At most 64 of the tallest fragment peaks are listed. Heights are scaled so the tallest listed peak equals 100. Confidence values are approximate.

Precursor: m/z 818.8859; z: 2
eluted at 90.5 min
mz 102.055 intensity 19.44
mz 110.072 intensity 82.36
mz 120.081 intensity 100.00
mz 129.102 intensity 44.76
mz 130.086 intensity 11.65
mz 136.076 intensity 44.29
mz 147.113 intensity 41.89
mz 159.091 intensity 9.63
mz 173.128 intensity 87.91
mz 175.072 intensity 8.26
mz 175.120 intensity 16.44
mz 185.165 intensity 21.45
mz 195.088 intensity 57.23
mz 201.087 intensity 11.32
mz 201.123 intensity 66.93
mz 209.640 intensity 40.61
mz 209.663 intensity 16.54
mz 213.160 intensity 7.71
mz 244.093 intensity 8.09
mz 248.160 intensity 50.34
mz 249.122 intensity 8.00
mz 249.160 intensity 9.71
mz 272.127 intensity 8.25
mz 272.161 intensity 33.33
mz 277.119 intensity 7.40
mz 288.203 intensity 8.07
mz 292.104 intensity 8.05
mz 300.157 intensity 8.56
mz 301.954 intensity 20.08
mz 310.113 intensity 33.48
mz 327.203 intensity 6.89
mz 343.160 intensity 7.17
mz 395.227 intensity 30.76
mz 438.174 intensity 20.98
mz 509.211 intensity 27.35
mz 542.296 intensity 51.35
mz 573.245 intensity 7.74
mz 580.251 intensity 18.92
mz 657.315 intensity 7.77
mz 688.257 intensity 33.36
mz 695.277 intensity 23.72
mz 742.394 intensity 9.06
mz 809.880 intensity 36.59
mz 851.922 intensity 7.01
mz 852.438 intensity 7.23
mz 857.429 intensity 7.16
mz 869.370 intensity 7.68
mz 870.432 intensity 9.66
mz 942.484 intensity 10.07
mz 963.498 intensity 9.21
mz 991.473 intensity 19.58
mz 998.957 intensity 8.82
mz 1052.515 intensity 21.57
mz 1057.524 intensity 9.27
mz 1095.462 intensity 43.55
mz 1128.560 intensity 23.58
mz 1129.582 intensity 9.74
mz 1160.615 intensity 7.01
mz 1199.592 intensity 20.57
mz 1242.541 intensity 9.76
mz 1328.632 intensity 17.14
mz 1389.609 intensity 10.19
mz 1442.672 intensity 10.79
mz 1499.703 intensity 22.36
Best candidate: HGDQAADTLADFFTK
Posterior probability: 99%
Formula: C72H105N19O25 | Theoretical neutral mass: 1635.7529 Da | Error: +2.7 ppm | Bond coverage: 12 of 14 | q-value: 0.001 | Neutral mass: 1635.757 Da | Specificity: one end was not made by the enzyme | Residues whose order the peaks leave open: T8-A10
What each peak is: 147.11 = y1, 248.16 = y2, 395.23 = y3, 542.30 = y4, 657.32 = y5, 942.48 = y8, 1057.52 = y9, 1128.56 = y10, 1199.59 = y11, 1442.67 = y13, 1499.70 = y14, 195.09 = b2, 310.11 = b3, 438.17 = b4, 509.21 = b5, 580.25 = b6, 695.28 = b7, 1095.46 = b11, 1242.54 = b12, 1389.61 = b13, 129.10 = y1-H2O, 130.09 = y1-NH3, 292.10 = b3-H2O, 809.88 = p-H2O++, 244.09 = internal-DQ, 249.12 = internal-FT, 300.16 = internal-LAD, 110.07 = imm. H, 120.08 = imm. F

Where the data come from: Source species: Arabidopsis thaliana. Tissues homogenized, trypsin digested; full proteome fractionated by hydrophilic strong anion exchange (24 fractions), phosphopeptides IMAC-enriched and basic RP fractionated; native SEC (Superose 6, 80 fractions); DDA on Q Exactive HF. The peptides come from proteins digested with trypsin. The peptide ions were fragmented by HCD; the mass spectrometer was Q Exactive HF.